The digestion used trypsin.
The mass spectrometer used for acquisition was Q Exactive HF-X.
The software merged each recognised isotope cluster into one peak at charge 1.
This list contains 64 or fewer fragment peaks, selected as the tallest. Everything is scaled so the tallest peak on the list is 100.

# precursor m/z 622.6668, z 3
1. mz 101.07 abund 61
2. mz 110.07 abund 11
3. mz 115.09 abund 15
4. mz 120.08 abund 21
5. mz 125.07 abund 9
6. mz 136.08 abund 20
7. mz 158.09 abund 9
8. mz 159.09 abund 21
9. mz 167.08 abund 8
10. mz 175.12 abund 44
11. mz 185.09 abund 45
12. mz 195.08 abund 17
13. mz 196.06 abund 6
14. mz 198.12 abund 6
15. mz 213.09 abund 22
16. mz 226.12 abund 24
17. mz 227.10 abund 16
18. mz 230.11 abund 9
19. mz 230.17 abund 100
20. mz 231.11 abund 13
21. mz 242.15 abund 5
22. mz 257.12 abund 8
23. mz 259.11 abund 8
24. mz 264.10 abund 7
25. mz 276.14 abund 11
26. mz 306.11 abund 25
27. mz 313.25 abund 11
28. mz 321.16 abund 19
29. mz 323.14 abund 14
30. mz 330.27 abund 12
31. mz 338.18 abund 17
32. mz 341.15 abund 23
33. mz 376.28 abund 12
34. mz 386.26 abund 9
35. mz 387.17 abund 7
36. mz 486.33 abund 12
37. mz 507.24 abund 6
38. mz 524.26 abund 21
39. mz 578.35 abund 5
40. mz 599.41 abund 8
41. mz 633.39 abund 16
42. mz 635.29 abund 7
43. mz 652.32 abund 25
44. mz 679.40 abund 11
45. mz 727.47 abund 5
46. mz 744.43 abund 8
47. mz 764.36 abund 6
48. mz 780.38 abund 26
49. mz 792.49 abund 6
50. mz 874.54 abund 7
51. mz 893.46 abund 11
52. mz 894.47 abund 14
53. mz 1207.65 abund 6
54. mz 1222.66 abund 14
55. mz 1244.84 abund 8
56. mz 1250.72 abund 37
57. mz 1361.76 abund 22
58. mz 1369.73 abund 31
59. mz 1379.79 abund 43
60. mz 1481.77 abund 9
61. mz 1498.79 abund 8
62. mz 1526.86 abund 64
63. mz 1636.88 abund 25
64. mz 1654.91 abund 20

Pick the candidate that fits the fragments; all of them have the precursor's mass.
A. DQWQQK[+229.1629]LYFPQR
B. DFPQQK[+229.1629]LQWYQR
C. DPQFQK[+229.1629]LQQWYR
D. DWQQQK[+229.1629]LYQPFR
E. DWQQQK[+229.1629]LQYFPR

Choose C, DPQFQK[+229.1629]LQQWYR. Matched fragment ions of the b and y series: 1 for A, 5 for B, 9 for C, 1 for D and 1 for E.

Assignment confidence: firm
Fragment matches:
175.12	y1
338.18	y2
524.26	y3
652.32	y4
780.38	y5
893.46	y6
1250.72	y7
213.09	b2
341.15	b3
158.09	y1-NH3
321.16	y2-NH3
507.24	y3-NH3
635.29	y4-NH3
1361.76	y8-NH3
1636.88	y10-NH3
195.08	b2-H2O
323.14	b3-H2O
185.09	a2
599.41	internal-QK[+229.1629]L
633.39	internal-FQK[+229.1629]
727.47	internal-QK[+229.1629]LQ
101.07	immonium Q
120.08	immonium F
136.08	immonium Y
159.09	immonium W
230.17	whole tag